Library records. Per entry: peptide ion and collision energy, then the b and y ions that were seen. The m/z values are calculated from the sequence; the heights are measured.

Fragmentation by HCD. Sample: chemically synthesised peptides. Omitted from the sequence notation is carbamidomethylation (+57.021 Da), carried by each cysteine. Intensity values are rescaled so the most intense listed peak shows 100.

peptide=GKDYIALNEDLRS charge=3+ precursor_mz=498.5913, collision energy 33
106.050	4	y1
186.124	10	b2
262.151	15	y2
301.151	14	b3
324.671	2	b6²⁺
367.177	2	y6²⁺
375.235	100	y3
423.719	2	y7²⁺
464.214	20	b4
490.262	47	y4
577.298	21	b5
619.305	41	y5
648.335	53	b6
733.348	70	y6
761.419	8	b7
846.432	10	y7
875.462	2	b8
917.469	4	y8

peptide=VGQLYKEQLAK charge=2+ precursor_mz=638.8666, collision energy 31
147.113	37	y1
157.097	11	b2
218.150	36	y2
285.156	84	b3
331.234	12	y3
398.240	16	b4
440.250	3	y7²⁺
459.293	12	y4
473.753	5	b8²⁺
496.792	12	y8²⁺
530.295	3	b9²⁺
560.822	21	y9²⁺
561.303	17	b5
565.814	2	b10²⁺
588.335	26	y5
589.332	100	y10²⁺
689.398	4	b6
716.430	37	y6
818.441	7	b7
879.493	75	y7
946.499	15	b8
992.578	42	y8
1059.583	11	b9
1120.636	3	y9
1130.620	11	b10
1177.658	6	y10

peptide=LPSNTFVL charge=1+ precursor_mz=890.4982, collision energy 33
211.144	55	b2
231.170	11	y2
298.176	17	b3
412.219	61	b4
513.267	92	b5
660.335	100	b6
759.404	96	b7
777.414	51	y7

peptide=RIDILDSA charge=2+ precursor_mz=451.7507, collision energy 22
177.087	46	y2
270.192	2	b2
292.114	12	y3
306.197	6	b5²⁺
363.711	5	b6²⁺
385.219	9	b3
405.198	3	y4
407.227	9	b7²⁺
498.303	41	b4
611.388	60	b5
726.414	100	b6
813.446	28	b7

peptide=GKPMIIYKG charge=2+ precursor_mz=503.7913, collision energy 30
186.124	67	b2
204.134	14	y2
283.176	2	b3
367.198	15	y3
411.233	96	y7²⁺
414.217	1	b4
475.281	2	y8²⁺
480.282	14	y4
527.301	3	b5
593.366	19	y5
640.385	4	b6
724.406	10	y6
803.448	7	b7
821.459	100	y7